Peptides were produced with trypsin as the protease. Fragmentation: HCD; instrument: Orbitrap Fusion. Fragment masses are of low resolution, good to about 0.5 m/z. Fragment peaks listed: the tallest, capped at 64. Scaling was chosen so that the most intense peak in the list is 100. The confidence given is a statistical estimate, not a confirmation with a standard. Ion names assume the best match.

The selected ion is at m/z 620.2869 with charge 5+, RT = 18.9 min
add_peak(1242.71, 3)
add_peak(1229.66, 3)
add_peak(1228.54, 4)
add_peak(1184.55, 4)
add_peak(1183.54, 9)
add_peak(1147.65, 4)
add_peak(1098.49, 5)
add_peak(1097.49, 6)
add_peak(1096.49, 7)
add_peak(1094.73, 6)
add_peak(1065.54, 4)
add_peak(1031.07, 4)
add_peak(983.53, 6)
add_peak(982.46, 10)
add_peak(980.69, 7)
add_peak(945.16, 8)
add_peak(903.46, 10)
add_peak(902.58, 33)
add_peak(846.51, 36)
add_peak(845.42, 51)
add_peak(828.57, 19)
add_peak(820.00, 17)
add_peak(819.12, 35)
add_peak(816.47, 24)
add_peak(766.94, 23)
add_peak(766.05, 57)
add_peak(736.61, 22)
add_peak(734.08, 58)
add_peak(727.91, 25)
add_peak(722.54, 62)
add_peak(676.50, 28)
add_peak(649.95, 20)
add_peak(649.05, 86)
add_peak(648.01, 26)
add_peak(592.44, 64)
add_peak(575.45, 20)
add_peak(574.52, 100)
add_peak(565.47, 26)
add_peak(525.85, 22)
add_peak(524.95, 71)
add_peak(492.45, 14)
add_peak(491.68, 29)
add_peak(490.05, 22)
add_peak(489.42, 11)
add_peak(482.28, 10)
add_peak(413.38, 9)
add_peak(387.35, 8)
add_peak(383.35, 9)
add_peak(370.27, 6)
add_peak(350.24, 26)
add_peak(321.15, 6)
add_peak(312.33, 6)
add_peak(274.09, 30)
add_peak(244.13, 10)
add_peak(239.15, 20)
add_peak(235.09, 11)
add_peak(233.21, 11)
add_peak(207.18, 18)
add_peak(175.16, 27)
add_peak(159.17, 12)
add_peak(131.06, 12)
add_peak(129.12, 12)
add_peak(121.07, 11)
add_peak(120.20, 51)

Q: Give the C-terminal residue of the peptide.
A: Arginine (R).

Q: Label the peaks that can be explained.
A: 120.20 immonium F; 175.16 y1+; 207.18 y3++; 239.15 b2+; 312.33 y2+; 370.27 b3+; 413.38 y3+; 482.28 y4-H2O+; 491.68 y10++; 524.95 b10++; 574.52 b11++; 592.44 y12++; 648.01 b12++; 649.05 y13++; 676.50 b13++; 722.54 y21+++ or y14++; 734.08 b14++; 766.05 y15++; 816.47 y16++; 819.12 b24+++ or b16-H2O++; 845.42 y9+; 902.58 y18++; 982.46 y10+; 983.53 y10+ isotope; 1096.49 y11+; 1097.49 y11+ isotope; 1147.65 b11+; 1183.54 y12+; 1184.55 y12+ isotope

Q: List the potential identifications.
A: HTMHVGRGGDVFGDTSFLSNHGGSSGSTHR (secure, 99%)

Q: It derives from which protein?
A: Cdc42 effector protein 1 (CDC42EP1, Q00587), residues 47 to 76.

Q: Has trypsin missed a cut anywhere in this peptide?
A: 1 (after R7).